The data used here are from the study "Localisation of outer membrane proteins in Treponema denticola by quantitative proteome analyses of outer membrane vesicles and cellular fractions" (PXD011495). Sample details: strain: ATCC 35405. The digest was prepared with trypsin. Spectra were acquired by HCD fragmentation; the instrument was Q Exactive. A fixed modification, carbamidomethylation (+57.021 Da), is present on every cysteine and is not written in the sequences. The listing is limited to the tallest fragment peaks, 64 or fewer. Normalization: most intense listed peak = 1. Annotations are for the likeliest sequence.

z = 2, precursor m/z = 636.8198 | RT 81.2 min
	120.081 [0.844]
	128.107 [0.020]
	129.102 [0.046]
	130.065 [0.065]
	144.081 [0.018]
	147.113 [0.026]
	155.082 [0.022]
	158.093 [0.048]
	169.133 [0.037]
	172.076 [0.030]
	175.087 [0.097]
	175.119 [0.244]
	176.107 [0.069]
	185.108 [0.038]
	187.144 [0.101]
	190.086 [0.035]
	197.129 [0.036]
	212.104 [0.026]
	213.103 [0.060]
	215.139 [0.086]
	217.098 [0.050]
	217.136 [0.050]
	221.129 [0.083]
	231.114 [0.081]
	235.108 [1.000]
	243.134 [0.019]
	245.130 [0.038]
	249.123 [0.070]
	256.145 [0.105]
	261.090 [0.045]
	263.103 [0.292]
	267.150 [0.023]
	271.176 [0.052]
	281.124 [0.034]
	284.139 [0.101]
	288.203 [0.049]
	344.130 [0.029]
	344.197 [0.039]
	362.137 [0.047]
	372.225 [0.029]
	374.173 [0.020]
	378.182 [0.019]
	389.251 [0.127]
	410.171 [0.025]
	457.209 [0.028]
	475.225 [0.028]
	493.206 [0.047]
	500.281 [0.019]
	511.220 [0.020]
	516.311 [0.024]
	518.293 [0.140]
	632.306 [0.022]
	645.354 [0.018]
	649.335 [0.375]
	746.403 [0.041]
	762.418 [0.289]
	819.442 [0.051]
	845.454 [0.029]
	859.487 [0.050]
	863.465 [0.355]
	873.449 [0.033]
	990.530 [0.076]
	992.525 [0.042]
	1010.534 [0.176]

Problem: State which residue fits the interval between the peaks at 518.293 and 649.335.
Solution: Observed 131.042, residue mass 131.040, matched to methionine (M).

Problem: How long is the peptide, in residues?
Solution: The peptide has 10 residues.

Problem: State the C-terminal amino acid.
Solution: R, arginine.

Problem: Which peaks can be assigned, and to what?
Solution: F immonium 120.081, y1-NH3 158.093, y1 175.119, int(TL-CO) 187.144, int(TL-H2O) 197.129, int(TL) 215.139, int(LM-CO) 217.136, int(FT-CO) 221.129, int(FT-H2O) 231.114, a2 235.108, int(LM) 245.130, int(FT) 249.123, int(ME) 261.090, b2 263.103, y2-NH3 271.176, y2 288.203, int(MET-H2O) 344.130, int(MET) 362.137, y3-NH3 372.225, int(LME) 374.173, y3 389.251, b3 410.171, int(TLME) 475.225, b4-H2O 493.206, y4-H2O 500.281, b4 511.220, y4 518.293, y5-NH3 632.306, y5 649.335, y6 762.418, y7-H2O 845.454, y7 863.465, y8-H2O 992.525, y8 1010.534

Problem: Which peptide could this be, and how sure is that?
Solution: DFFTLMETIR
Confidence in the match: almost certain